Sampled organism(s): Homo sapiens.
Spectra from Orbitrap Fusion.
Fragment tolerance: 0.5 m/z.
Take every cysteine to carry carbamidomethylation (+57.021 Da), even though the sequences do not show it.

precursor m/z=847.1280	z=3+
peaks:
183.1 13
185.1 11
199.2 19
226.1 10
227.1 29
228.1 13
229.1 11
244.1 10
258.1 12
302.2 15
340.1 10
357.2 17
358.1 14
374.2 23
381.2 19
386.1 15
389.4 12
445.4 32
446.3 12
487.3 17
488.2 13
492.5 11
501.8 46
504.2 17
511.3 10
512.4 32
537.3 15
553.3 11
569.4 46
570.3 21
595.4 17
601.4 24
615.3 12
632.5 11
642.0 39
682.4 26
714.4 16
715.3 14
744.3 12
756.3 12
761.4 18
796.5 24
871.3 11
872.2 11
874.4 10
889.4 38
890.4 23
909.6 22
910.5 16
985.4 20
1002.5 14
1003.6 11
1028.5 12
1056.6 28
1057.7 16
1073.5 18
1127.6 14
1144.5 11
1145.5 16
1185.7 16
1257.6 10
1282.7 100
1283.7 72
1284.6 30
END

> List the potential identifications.
QDIFQEQLAAIPEFLNIGPLFK[+8.0142]
Probability: 99%

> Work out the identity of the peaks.
b2-18 at 226.1; b2-17 at 227.1; b2 at 244.1; y2 at 302.2; b3-17 at 340.1; b3 at 357.2; b7^2 at 445.4; b8^2 at 501.8; b4 at 504.2; y4 at 512.4; y5 at 569.4; y5 13C at 570.3; b5-17 at 615.3; y11^2 at 642.0; y6 at 682.4; b6-17 at 744.3; b6 at 761.4; y7 at 796.5; b7-18 at 871.3; b7 at 889.4; b7 13C at 890.4; y8 at 909.6; y8 13C at 910.5; b8-17 at 985.4; b8 at 1002.5; b8 13C at 1003.6; y9 at 1056.6; y9 13C at 1057.7; b9 at 1073.5; b10-17 at 1127.6; b10 at 1144.5; y10 at 1185.7; b11 at 1257.6; y11 at 1282.7; y11 13C at 1283.7

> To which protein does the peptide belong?
Coatomer subunit gamma-2 (COPG2, Q9UBF2), residues 608 to 629.

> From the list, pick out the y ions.
y2, y4, y5, y6, y7, y8, y9, y10 and y11.

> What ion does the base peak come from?
m/z 1282.7: y11, the last 11 residues (PEFLNIGPLFK), charge 1+.